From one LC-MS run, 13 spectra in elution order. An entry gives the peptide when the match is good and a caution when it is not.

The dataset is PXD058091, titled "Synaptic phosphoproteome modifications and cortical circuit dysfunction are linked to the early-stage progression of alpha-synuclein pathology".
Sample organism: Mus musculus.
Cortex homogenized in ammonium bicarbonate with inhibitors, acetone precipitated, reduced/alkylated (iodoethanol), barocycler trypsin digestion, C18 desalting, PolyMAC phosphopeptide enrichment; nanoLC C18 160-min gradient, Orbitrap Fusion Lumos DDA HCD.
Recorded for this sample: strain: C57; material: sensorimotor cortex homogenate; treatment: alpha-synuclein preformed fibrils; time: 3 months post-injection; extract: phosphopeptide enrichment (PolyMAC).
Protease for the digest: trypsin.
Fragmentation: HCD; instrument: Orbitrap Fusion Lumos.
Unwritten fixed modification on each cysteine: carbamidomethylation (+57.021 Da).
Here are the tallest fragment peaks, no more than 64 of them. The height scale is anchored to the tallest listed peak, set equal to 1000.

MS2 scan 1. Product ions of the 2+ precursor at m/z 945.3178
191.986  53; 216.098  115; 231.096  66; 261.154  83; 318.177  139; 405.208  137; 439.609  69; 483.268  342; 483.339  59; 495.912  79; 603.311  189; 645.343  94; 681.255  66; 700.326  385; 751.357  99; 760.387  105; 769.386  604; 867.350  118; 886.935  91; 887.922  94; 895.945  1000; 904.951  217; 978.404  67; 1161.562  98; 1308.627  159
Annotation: 261.154 [y3 +GGK], 318.177 [y4 +G], 405.208 [y5 +S], 603.311 [y7 +PT], 867.350 [y9 +PS(ph)], 216.098 [b2 +SQ], 769.386 [y9-H3PO4], 978.404 [y10-NH3]
Peptide call: SQS(ph)S(ph)DTEQPS(ph)PTSGGGK
Assignment confidence: 45%
Other possibilities: SQS(ph)SDT(ph)EQPS(ph)PTSGGGK, 15%; SQSS(ph)DT(ph)EQPS(ph)PTSGGGK, 15%; none of these, 25%
These differ only in where the modification sits.

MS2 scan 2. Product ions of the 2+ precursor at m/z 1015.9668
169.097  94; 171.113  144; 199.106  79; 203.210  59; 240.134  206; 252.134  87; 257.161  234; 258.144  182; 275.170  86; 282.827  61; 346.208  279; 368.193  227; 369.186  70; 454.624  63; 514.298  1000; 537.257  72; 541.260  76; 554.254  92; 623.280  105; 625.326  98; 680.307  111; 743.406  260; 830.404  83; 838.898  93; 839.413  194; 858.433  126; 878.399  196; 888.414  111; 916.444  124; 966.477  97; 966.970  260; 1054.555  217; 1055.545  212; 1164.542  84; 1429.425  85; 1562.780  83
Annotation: 275.170 [y2 +QK], 346.208 [y3 +A], 514.298 [y5 +PA], 743.406 [y7 +TQ], 858.433 [y8 +D], 1054.555 [y10 +PV], 199.106 [b2 +TP], 257.161 [y2-H2O], 258.144 [y2-NH3], 625.326 [y6-NH3], 878.399 [b10-H3PO4], 171.113 [a2], 966.477 [precursor-H3PO4++], 169.097 [internal PA], 240.134 [internal PAA], 252.134 [internal PGP], 368.193 [internal QPAA], 541.260 [internal PVDTQ], 554.254 [internal PPSSQG]
Peptide call: TPGPPSSQGS(ph)PVDTQPAAQK picked at isotope +1
Assignment confidence: 70%
Other possibilities: TPGPPSS(ph)QGSPVDTQPAAQK picked at isotope +1, 15%; TPGPPS(ph)SQGSPVDTQPAAQK picked at isotope +1, 5%
These differ only in where the modification sits.
Species: Mus musculus

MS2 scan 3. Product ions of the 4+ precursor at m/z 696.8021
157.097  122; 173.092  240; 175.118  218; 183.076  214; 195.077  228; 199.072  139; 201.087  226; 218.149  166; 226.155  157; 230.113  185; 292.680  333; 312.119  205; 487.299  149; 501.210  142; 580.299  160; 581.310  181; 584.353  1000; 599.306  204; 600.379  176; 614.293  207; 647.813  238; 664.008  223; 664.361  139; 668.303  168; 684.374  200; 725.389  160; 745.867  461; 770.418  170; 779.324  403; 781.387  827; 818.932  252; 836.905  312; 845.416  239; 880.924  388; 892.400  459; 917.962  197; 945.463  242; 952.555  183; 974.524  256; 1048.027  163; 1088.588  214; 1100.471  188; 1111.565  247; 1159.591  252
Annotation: 175.118 [y1 +R], 487.299 [y4 +SKP], 584.353 [y5 +P], 292.680 [y5++], 952.555 [y9], 684.374 [y13++], 770.418 [y15++ +TA], 818.932 [y16++ +P], 230.113 [b2 +TQ], 917.962 [y18-H3PO4++], 1048.027 [y20-H3PO4++]
Peptide call: TQNSCMEES(ph)PTAGDKDGPTLPSKPR picked at isotope +1
Assignment confidence: 55%
Other possibilities: TQN(deam)S(ph)CMEESPTAGDKDGPTLPSKPR, 25%; TQNS(ph)CMEESPTAGDKDGPTLPSKPR picked at isotope +1, 5%
Species: Mus musculus

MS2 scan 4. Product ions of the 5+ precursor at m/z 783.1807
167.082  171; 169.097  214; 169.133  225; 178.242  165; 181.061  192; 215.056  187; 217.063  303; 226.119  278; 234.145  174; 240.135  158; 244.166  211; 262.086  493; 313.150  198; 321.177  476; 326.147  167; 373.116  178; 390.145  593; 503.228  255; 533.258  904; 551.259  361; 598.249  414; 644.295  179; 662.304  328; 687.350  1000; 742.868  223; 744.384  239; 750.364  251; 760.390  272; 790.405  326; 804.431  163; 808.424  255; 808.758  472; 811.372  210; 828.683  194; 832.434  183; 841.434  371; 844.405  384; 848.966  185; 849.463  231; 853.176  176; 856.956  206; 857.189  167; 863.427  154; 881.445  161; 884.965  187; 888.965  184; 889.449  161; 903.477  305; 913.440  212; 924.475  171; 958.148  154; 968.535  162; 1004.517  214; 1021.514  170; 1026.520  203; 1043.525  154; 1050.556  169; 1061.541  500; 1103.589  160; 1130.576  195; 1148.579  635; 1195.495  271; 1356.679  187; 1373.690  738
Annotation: 234.145 [y2 +SK], 321.177 [y3 +S], 533.258 [y5 +PD], 662.304 [y6 +E], 903.477 [y8 +LK], 1004.517 [y9 +T], 1061.541 [y10 +G], 1148.579 [y11 +S], 1373.690 [y13 +PQ], 687.350 [y13++], 1021.514 [y19++], 808.424 [y22+++ +PQR], 262.086 [b2 +M(ox)N], 390.145 [b3 +Q], 503.228 [b4 +L], 644.295 [y6-H2O], 1043.525 [y10-H2O], 1130.576 [y11-H2O], 1356.679 [y13-NH3], 742.868 [y14-NH3++], 326.147 [b3-CH4SO], 373.116 [b3-NH3], 841.434 [b7-H2O], 169.097 [internal PA], 226.119 [internal PQ], 313.150 [internal PQS], 808.758 [y22+++ isotope]
Peptide call: M(ox)NQLLSRT(ph)PALS(ph)PQRPLTTQQPQSGTLKEPDSSK picked at isotope +1
Assignment confidence: 40%
Other possibilities: M(ox)NQLLS(ph)RTPALS(ph)PQRPLTTQQPQSGTLKEPDSSK picked at isotope +1, 25%; M(ox)NQLLS(ph)RT(ph)PALSPQRPLTTQQPQSGTLKEPDSSK picked at isotope +1, 15%; none of these, 20%
These differ only in where the modification sits.

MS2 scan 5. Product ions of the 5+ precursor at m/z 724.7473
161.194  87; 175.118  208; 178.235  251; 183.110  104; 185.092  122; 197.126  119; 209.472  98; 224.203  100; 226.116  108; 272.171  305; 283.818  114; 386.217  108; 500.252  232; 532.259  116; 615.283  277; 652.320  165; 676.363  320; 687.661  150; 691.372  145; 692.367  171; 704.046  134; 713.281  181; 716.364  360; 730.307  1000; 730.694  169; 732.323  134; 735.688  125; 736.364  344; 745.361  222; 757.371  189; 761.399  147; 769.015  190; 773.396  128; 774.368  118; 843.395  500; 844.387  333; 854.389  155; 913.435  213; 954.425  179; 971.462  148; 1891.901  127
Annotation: 175.118 [y1 +R], 272.171 [y2 +P], 386.217 [y3 +N], 500.252 [y4 +N], 615.283 [y5 +D], 730.307 [y6 +D], 843.395 [y7 +I], 971.462 [y8 +Q], 713.281 [y6-NH3], 954.425 [y8-NH3], 745.361 [b13-NH3++], 185.092 [internal PS], 226.116 [internal QP]
Peptide call: SS(ph)PSKHQPPPIRNLHQSNFSLSGAQIDDNNPR picked at isotope +1
Assignment confidence: 30%
Other possibilities: S(ph)SPSKHQPPPIRNLHQSN(deam)FSLSGAQIDDNNPR, 15%; S(ph)SPSKHQPPPIRN(deam)LHQSNFSLSGAQIDDNNPR, 15%; S(ph)SPSKHQPPPIRNLHQSNFSLSGAQIDDNNPR picked at isotope +1, 10%; none of these, 30%

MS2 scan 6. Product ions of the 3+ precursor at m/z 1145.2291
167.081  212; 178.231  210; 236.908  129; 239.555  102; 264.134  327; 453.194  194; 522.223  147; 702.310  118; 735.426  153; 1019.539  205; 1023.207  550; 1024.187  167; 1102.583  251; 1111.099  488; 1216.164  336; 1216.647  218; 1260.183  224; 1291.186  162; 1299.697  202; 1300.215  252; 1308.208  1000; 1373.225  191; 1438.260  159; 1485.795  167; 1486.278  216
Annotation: 735.426 [y14++], 1111.099 [y22++], 1216.164 [y24++ +PL], 1308.208 [y26++ +PS], 1485.795 [y29++ +PEE], 1023.207 [y30+++ +P], 1102.583 [y22-NH3++], 1299.697 [y26-NH3++]
Peptide call: T(ph)PSPPEEPSPLPSPTASPNHTLAPASPAPVRPR picked at isotope +1
Assignment confidence: 30%
Other possibilities: TPS(ph)PPEEPSPLPSPTASPNHTLAPASPAPVRPR picked at isotope +1, 25%; none of these, 45%
These differ only in where the modification sits.

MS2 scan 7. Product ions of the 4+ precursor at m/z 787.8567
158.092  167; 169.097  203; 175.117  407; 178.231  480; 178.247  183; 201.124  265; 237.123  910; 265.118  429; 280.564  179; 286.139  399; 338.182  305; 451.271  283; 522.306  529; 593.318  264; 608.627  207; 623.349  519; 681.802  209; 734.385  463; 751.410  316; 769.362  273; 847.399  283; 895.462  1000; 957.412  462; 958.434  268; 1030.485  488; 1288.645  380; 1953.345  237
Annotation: 175.117 [y1 +R], 338.182 [y2 +Y], 451.271 [y3 +L], 522.306 [y4 +A], 623.349 [y5 +T], 751.410 [y6 +Q], 895.462 [y8 +GS], 265.118 [b2 +TY], 158.092 [y1-NH3], 734.385 [y6-NH3], 957.412 [b16-H3PO4++], 237.123 [a2], 201.124 [internal TV]
Peptide call: TYYS(ph)PVYRS(ph)PNHGTVELQGSQTALYR picked at isotope +1
Assignment confidence: 50%
Other possibilities: TYYS(ph)PVYRSPNHGT(ph)VELQGSQTALYR picked at isotope +1, 10%; TYYSPVYRS(ph)PNHGT(ph)VELQGSQTALYR picked at isotope +1, 5%; TYYS(ph)PVY(ph)RSPNHGTVELQGSQTALYR picked at isotope +1, 5%; none of these, 30%
These differ only in where the modification sits.

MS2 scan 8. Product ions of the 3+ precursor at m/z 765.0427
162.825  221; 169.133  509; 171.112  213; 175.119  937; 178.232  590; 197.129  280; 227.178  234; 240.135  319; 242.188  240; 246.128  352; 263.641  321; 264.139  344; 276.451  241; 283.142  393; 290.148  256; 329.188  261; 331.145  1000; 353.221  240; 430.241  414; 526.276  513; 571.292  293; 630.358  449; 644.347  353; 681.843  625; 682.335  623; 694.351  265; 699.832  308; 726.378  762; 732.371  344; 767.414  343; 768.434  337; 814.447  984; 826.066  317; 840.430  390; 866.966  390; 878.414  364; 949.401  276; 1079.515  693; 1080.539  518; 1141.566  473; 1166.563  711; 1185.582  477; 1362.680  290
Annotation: 175.119 [y1 +R], 290.148 [y2 +D], 526.276 [y4 +HV], 263.641 [y4++], 840.430 [y7 +SNL], 171.112 [b2 +GL], 331.145 [b3 +C], 814.447 [b7]
Peptide call: GLCLEKLPVS(ph)SSTSNLHVDR picked at isotope +1
Assignment confidence: 30%
Other possibilities: GLCLEKLPVSS(ph)STSNLHVDR picked at isotope +1, 25%; GLCLEKLPVSSS(ph)TSNLHVDR picked at isotope +1, 20%; GLCLEKLPVSSST(ph)SNLHVDR picked at isotope +1, 10%
These differ only in where the modification sits.
Species: Mus musculus

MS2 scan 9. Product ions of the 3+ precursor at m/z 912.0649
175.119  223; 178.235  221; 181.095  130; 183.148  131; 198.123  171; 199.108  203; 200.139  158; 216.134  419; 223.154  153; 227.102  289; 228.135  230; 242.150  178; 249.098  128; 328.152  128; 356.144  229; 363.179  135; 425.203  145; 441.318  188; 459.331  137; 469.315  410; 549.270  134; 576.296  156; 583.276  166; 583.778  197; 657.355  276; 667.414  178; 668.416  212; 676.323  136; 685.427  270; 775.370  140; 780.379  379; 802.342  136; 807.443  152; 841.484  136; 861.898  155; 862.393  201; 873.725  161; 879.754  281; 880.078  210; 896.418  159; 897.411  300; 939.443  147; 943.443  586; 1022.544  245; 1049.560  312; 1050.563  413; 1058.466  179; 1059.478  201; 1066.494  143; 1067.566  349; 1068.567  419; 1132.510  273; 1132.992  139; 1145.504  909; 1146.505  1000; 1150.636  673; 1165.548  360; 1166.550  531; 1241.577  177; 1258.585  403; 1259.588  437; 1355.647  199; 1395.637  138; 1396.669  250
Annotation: 175.119 [y1 +R], 363.179 [y3 +MG], 576.296 [y6 +GGV], 780.379 [y8 +GF], 943.443 [y9 +Y], 1058.466 [y10 +D], 1145.504 [y11 +S], 1258.585 [y12 +I], 1395.637 [y13 +H], 861.898 [y16++ +PTE], 896.418 [y17-H2O++], 1132.510 [y21-NH3++], 1059.478 [b20-H3PO4++], 328.152 [internal PTE], 862.393 [y16++ isotope], 1146.505 [y11 isotope], 1259.588 [y12 isotope]
Peptide call: AS(ph)SKN(deam)DLQSPTEHISDYGFGGVMGR
Assignment confidence: 45%
Other possibilities: ASSKNDLQS(ph)PTEHISDYGFGGVMGR picked at isotope +1, 30%; AS(ph)SKNDLQ(deam)SPTEHISDYGFGGVMGR, 10%; none of these, 15%
Species: Mus musculus

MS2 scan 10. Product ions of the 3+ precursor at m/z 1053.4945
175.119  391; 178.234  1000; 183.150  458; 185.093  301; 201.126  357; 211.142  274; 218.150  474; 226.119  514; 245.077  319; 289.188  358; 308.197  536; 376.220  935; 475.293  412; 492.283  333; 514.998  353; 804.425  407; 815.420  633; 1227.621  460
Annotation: 218.150 [y2 +AK], 289.188 [y3 +A], 376.220 [y4 +S], 475.293 [y5 +V], 815.420 [y8 +PDQ], 201.126 [b2 +TV], 308.197 [internal PPI], 492.283 [internal PSPPI]
Peptide call: TVPSPPISPQALVEGENDEQSS(ph)PDQVSAAK picked at isotope +1
Assignment confidence: 35%
Other possibilities: TVPSPPIS(ph)PQALVEGENDEQSSPDQVSAAK picked at isotope +1, 10%; TVPSPPISPQALVEGENDEQS(ph)SPDQVSAAK picked at isotope +1, 10%; TVPS(ph)PPISPQALVEGENDEQSSPDQVSAAK picked at isotope +1, 5%; none of these, 40%
These differ only in where the modification sits.

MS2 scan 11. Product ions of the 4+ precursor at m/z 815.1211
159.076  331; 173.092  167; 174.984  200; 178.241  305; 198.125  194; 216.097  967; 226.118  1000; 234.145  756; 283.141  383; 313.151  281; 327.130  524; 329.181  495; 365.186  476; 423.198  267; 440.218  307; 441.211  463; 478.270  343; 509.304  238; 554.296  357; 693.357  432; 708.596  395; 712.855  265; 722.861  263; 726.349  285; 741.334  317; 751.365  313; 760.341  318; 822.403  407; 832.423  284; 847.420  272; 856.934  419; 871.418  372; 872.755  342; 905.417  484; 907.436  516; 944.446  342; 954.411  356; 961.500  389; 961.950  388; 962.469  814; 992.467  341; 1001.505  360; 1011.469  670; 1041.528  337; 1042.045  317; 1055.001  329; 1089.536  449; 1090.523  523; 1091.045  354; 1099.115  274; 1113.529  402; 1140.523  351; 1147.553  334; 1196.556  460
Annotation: 234.145 [y2 +SK], 365.186 [y3 +M], 478.270 [y4 +L], 693.357 [y6 +SQ], 822.403 [y7 +E], 159.076 [b2 +SA], 216.097 [b3 +G], 313.151 [b4 +P], 441.211 [b5 +Q], 992.467 [y9-H3PO4], 1089.536 [y10-H3PO4], 954.411 [y16-H3PO4++], 423.198 [b5-H2O], 226.118 [internal AGP], 283.141 [internal GPQ], 329.181 [internal SQL], 554.296 [internal PQSQL]
Peptide call: SAGPQSQLLASVIAEKS(ph)RS(ph)PS(ph)TESQLMSK
Assignment confidence: 50%
Other possibilities: SAGPQSQLLAS(ph)VIAEKSRS(ph)PS(ph)TESQLMSK, 15%; SAGPQS(ph)QLLASVIAEKSRS(ph)PS(ph)TESQLMSK, 10%; SAGPQSQLLASVIAEKS(ph)RS(ph)PST(ph)ESQLMSK, 5%; none of these, 20%
These differ only in where the modification sits.

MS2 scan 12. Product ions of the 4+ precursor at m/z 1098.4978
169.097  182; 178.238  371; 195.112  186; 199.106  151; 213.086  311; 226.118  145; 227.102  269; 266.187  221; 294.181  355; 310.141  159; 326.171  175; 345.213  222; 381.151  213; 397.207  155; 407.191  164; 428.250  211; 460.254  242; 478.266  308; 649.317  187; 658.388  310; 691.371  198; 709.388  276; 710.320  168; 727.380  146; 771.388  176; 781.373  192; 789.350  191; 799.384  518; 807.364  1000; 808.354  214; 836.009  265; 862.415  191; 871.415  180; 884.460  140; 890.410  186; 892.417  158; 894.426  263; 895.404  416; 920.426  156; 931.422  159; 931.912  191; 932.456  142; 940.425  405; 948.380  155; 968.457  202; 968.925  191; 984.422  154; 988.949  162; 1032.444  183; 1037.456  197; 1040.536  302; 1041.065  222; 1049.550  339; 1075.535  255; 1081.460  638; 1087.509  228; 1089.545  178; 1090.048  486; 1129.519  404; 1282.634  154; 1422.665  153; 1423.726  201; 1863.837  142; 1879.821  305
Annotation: 345.213 [y3 +PTK], 807.364 [y7], 381.151 [b4], 799.384 [b8], 1879.821 [b18], 940.425 [b18++], 988.949 [b19++ +P], 428.250 [y4-H3PO4], 709.388 [y7-H3PO4], 789.350 [y7-H2O], 890.410 [y8-H3PO4], 781.373 [b8-H2O], 931.422 [b18-H2O++], 931.912 [b18-NH3++], 771.388 [a8], 294.181 [internal PPV], 310.141 [internal DPP], 326.171 [internal PDL], 407.191 [internal PPPD], 478.266 [internal PPVPS], 649.317 [internal PPPDLE]
Peptide call: EGGHPALHPPPELCSQGDPPVPSPPPDLESYFT(ph)PPST(ph)PTK picked at isotope +1
Assignment confidence: 70%
Other possibilities: EGGHPALHPPPELCSQGDPPVPS(ph)PPPDLESYFTPPST(ph)PTK picked at isotope +1, 10%; none of these, 20%
These differ only in where the modification sits.

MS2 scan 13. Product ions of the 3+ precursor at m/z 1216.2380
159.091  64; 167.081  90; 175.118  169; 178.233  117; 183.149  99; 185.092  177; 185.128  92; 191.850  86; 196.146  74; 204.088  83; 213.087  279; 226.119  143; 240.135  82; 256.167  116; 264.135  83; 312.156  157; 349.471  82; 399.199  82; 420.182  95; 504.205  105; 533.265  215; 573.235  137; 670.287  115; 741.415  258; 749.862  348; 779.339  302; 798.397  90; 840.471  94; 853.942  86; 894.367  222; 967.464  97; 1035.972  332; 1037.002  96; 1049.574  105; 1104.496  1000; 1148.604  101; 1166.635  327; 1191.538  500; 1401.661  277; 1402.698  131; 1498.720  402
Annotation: 175.118 [y1 +R], 533.265 [y4 +TQE], 779.339 [y6 +MD], 894.367 [y7 +D], 1104.496 [y9 +PI], 1191.538 [y10 +S], 1401.661 [y12 +PL], 1498.720 [y13 +P], 749.862 [y13++], 185.128 [b2 +LA], 256.167 [b3 +A], 741.415 [b7], 1166.635 [b11], 1035.972 [y19-H3PO4++], 1049.574 [b10-H2O], 167.081 [internal PS-H2O], 185.092 [internal PS], 213.087 [internal PD], 226.119 [internal PQ], 312.156 [internal VPD], 504.205 [internal PSFGD]
Peptide call: LAALKDEPQTVPDVPSFGDS(ph)PPLSPIDMDTQER picked at isotope +1
Assignment confidence: 60%
Other possibilities: LAALKDEPQTVPDVPS(ph)FGDSPPLSPIDMDTQER picked at isotope +1, 25%
These differ only in where the modification sits.
Species: Mus musculus